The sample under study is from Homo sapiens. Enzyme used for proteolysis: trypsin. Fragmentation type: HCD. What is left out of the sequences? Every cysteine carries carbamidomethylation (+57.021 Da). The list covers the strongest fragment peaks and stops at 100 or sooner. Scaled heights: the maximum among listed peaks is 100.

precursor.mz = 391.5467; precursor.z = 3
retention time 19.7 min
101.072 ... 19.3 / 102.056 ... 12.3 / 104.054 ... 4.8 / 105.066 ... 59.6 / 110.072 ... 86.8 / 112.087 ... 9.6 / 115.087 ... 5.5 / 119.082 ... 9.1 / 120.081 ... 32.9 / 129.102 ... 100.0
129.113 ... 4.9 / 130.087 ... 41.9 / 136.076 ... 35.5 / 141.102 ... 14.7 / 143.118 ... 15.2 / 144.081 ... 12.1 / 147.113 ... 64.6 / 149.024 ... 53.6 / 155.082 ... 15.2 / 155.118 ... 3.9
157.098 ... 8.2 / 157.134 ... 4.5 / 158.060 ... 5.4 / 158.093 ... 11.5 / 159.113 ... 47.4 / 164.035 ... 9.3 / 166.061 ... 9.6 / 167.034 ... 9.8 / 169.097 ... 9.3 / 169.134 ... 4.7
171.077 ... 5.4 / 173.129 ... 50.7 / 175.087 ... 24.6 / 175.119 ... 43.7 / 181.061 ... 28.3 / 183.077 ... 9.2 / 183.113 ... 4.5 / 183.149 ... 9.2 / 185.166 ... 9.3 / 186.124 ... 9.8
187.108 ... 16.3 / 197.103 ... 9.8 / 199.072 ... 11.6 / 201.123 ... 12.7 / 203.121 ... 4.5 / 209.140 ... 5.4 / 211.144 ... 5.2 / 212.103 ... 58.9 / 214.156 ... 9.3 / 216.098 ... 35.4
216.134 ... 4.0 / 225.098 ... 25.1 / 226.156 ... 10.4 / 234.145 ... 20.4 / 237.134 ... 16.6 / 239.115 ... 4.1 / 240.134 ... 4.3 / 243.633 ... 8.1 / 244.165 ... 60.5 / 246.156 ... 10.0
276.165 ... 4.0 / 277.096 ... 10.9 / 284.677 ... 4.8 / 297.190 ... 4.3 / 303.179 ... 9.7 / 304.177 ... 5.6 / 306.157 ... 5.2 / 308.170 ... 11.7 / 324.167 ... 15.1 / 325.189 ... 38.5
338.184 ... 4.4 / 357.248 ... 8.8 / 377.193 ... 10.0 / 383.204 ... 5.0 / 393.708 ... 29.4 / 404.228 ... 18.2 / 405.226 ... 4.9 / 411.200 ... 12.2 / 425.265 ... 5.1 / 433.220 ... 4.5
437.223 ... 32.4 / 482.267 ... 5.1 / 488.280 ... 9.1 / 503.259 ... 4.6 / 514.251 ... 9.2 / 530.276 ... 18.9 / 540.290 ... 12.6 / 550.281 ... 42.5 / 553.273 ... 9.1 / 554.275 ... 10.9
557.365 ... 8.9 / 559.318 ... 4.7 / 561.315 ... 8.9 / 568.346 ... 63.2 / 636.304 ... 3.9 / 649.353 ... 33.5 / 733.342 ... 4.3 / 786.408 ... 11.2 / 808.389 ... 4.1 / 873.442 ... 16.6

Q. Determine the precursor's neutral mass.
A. Evaluating 3 × (m/z − 1.00728) gives 1171.618 Da.

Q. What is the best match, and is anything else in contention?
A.
1. ISVSHVGSTASK (99%)

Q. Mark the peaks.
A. 147.113 (y(1) +K) | 234.145 (y(2) +S) | 550.281 (y(6)) | 649.353 (y(7) +V) | 786.408 (y(8) +H) | 393.708 (y(8)^2+) | 873.442 (y(9) +S) | 437.223 (y(9)^2+) | 530.276 (y(11)^2+ +SV) | 201.123 (b(2) +IS) | 129.102 (y(1)-H2O) | 130.087 (y(1)-NH3) | 216.134 (y(2)-H2O) | 183.113 (b(2)-H2O) | 173.129 (a(2)) | 306.157 (internal VSH-H2O) | 324.167 (internal VSH) | 411.200 (internal SVSH) | 110.072 (imm. H)

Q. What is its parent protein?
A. tRNA pseudouridine synthase Pus10 (PUS10, Q3MIT2), residues 91 to 102.

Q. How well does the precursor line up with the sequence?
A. A theoretical m/z of 391.5472 puts the error at -1.2 ppm.

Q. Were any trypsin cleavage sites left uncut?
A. No missed cleavages.

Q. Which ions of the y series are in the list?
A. y1, y2, y6, y7, y8, y9 and y11.